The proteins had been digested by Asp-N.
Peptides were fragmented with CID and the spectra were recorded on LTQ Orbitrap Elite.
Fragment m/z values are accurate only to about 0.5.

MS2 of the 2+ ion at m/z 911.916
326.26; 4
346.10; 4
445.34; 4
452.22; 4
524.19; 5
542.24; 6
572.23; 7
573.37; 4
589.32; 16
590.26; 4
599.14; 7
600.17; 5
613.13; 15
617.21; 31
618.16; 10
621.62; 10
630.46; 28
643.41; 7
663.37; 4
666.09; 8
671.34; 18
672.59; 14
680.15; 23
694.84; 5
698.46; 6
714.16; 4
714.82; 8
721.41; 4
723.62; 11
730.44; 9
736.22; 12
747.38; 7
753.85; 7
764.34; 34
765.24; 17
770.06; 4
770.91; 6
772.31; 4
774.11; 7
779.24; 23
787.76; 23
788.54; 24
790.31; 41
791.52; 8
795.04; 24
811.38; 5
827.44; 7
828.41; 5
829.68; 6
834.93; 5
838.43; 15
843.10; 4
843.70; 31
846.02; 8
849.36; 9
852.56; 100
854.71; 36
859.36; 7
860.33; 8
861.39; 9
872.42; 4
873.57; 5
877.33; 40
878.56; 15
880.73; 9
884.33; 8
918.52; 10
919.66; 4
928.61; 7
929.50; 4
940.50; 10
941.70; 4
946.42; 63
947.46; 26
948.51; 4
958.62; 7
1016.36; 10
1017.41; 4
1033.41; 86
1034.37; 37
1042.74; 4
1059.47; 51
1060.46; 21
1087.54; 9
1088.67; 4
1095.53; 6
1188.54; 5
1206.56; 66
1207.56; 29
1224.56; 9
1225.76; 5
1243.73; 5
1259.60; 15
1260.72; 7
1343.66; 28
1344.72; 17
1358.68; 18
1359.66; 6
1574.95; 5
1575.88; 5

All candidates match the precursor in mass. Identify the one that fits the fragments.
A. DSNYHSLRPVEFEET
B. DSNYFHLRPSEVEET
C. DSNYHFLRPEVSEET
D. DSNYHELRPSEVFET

Answer: C
A count of matched b and y ions gives 11 for A, 16 for B, 21 for C and 13 for D.

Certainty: confident, 99%
Assigned peaks: 852.56 [b14²⁺] | 1033.41 [b8] | 1206.56 [y10] | 946.42 [y8] | 1059.47 [y9] | 790.31 [y7] | 877.33 [b7] | 1034.37 [b8 M+1] | 854.71 [y14²⁺] | 764.34 [b6] | 617.21 [b5] | 1207.56 [y10 M+1] | 630.46 [b10²⁺] | 1343.66 [y11] | 947.46 [y8 M+1] | 1060.46 [y9 M+1] | 1358.68 [b11] | 1344.72 [y11 M+1] | 765.24 [b6 M+1] | 1259.60 [b10] | 672.59 [y11²⁺] | 736.22 [a6] | 1016.36 [b8-NH3] | 618.16 [b5 M+1] | 849.36 [a7] | 860.33 [b7-NH3] | 1260.72 [b10 M+1] | 747.38 [b6-NH3] | 753.85 [y12²⁺] | 859.36 [b7-H2O] | 599.14 [b5-H2O] | 1359.66 [b11 M+1] | 1188.54 [y10-H2O] | 1017.41 [b8-NH3 M+1] | 772.31 [y7-H2O] | 452.22 [a4]